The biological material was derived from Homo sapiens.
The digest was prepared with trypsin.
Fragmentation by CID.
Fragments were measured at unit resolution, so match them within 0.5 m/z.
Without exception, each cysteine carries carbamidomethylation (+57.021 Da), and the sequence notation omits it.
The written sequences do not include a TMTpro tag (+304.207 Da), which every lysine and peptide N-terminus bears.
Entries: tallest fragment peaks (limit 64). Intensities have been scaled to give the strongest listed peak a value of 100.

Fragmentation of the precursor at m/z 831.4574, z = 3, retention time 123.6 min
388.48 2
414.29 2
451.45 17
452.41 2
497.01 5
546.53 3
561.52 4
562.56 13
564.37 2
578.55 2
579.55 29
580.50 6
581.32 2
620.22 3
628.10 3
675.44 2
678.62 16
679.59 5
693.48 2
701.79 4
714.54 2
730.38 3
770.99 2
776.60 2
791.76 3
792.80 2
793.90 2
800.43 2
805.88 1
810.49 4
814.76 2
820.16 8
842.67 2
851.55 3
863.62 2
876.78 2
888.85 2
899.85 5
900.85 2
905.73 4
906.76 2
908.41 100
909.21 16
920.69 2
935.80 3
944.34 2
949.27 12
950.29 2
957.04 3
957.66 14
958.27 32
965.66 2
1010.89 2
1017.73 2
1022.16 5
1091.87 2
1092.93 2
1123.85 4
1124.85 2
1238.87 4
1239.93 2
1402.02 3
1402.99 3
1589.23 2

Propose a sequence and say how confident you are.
{"AAVETSFLDYGENLVQK": "near certain, 99%"}

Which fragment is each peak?
451.45 [y1], 579.55 [y2], 678.62 [y3], 791.76 [y4], 905.73 [y5], 1091.87 [y7], 628.10 [y8(2+)], 546.53 [b3], 675.44 [b4], 776.60 [b5], 863.62 [b6], 1123.85 [b8], 1238.87 [b9], 620.22 [b9(2+)], 1402.02 [b10], 701.79 [b10(2+)], 851.55 [b13(2+)], 908.41 [b14(2+)], 957.66 [b15(2+)], 561.52 [y2-H2O], 562.56 [b8(2+) or y2-NH3], 452.41 [y1 13C], 580.50 [y2 13C], 679.59 [y3 13C], 906.76 [y5 13C], 1092.93 [y7 13C], 1124.85 [b8 13C], 1239.93 [b9 13C], 1402.99 [b10 13C]

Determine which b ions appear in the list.
b3, b4, b5, b6, b8, b9, b10, b13, b14 and b15.

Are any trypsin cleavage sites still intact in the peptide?
Zero.

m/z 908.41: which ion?
Ion b14(2+) is the peak at m/z 908.41: the first 14 residues (AAVETSFLDYGENL), charge 2+.